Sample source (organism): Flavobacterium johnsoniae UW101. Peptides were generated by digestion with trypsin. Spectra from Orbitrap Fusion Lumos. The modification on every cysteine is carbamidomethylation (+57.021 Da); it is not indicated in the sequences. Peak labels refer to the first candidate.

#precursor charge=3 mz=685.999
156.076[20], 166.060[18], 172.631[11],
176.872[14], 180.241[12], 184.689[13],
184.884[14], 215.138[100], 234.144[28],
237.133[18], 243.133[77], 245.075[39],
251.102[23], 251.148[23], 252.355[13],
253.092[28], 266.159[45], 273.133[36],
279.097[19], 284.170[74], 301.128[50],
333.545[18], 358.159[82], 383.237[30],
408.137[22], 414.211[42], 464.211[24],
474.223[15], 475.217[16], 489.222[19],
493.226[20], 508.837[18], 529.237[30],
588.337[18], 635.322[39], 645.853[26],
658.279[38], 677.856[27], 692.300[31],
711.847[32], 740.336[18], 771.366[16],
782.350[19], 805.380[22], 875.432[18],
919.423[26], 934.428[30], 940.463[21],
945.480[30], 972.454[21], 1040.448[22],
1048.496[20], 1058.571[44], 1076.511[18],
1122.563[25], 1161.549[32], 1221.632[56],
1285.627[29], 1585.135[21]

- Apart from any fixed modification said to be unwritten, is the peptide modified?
  Yes. What should be reported: oxidation on M11.

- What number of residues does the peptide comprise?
  Peptide length = 16 residues.

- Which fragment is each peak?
  y2	284.170
y3	383.237
y5	635.322
y6	782.350
y9	1122.563
y10	1285.627
y11^2	711.847
b2	243.133
b3	358.159
b6	771.366
b7	934.428
b9	1161.549
y2-18	266.159
y8-64	945.480
y9-64	1058.571
y10-64	1221.632
a2	215.138
EDY internal	408.137
YIH internal	414.211
DYIH internal	529.237

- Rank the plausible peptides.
  1. IEDYIHYLNLM[+15.9949]HDVHK | 0.99

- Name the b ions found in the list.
  b2, b3, b6, b7 and b9.

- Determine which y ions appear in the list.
  y2, y3, y5, y6, y9, y10 and y11.